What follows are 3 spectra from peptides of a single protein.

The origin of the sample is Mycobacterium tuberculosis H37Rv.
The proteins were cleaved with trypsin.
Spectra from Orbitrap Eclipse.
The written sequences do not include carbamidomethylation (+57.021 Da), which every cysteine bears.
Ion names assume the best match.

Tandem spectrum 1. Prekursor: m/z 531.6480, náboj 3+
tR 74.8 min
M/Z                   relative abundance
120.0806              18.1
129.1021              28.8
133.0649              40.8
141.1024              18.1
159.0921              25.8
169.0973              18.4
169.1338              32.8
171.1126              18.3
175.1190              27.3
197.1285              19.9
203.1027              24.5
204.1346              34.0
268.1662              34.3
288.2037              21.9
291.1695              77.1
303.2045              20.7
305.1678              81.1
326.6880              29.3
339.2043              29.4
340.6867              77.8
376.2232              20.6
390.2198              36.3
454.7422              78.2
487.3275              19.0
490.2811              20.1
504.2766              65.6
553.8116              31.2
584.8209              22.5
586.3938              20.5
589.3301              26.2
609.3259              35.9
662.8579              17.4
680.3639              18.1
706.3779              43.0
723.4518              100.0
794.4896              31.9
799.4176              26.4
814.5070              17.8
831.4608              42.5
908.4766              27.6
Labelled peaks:
- y2 +GK, 204.1346
- y3 +V, 303.2045
- y5 +AL, 487.3275
- y6 +V, 586.3938
- y8 +EV, 814.5070
- b5, 609.3259
- b5(2+), 305.1678
- b6 +A, 680.3639
- b6(2+), 340.6867
- b7(2+) +V, 390.2198
- b8 +E, 908.4766
- b8(2+), 454.7422
- b9(2+) +V, 504.2766
- b10(2+) +V, 553.8116
- b11(2+) +A, 589.3301
- y1-H2O, 129.1021
- int AV, 171.1126
- immonium F, 120.0806
Ranked matches:
1. AFRPHAVEVVALVGK (confidence 0.99)

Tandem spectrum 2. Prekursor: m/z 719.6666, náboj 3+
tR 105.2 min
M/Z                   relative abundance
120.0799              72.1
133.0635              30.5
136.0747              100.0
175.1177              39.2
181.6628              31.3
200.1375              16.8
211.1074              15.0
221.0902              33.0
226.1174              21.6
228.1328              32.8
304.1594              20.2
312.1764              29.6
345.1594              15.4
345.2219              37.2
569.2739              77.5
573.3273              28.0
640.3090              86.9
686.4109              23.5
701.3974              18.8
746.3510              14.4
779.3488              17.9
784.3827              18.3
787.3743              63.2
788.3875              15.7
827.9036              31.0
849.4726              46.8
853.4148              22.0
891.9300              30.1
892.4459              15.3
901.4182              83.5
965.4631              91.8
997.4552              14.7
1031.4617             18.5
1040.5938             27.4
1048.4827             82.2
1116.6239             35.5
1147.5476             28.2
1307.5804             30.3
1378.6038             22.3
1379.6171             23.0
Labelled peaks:
- y1 +R, 175.1177
- y2 +H, 312.1764
- y5 +GAE, 569.2739
- y6 +A, 640.3090
- y7 +F, 787.3743
- y8 +N, 901.4182
- y9 +F, 1048.4827
- y10 +V, 1147.5476
- y11 +C, 1307.5804
- y12 +A, 1378.6038
- y13(2+) +L, 746.3510
- y19(2+), 997.4552
- b2 +YG, 221.0902
- b8, 779.3488
- y9-NH3, 1031.4617
- immonium F, 120.0799
- immonium Y, 136.0747
- y12 M+1, 1379.6171
Ranked matches:
1. YGSDGSVLACVFNFAGAEHR (confidence 0.99)

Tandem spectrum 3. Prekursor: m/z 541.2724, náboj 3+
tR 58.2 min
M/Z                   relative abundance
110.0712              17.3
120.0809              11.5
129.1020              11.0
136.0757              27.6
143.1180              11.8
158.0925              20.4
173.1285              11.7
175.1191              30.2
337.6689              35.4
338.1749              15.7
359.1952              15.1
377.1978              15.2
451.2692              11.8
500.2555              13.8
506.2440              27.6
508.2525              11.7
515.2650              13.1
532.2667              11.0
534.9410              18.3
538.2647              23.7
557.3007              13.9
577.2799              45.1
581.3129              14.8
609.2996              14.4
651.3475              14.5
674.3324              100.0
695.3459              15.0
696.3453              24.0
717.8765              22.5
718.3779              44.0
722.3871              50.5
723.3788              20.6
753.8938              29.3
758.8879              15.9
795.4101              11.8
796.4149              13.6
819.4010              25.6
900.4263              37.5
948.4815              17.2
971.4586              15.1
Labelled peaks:
- y1 +R, 175.1191
- y3 +MA, 377.1978
- y4 +E, 506.2440
- y5 +A, 577.2799
- y6 +P, 674.3324
- y6(2+), 337.6689
- y8 +PE, 900.4263
- y9 +A, 971.4586
- b5, 538.2647
- b6 +L, 651.3475
- b7 +A, 722.3871
- b9 +PE, 948.4815
- y1-NH3, 158.0925
- immonium H, 110.0712
Ranked matches:
1. LTGEHLAPEPAEMAR (confidence 0.99)

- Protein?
  1,4-alpha-glucan branching enzyme GlgB (glgB, P9WN45).

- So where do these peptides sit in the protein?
  LTGEHLAPEPAEMAR (7-21), AFRPHAVEVVALVGK (47-61), YGSDGSVLACVFNFAGAEHR (649-668).

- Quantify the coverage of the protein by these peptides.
  50 of 731 residues covered (7%).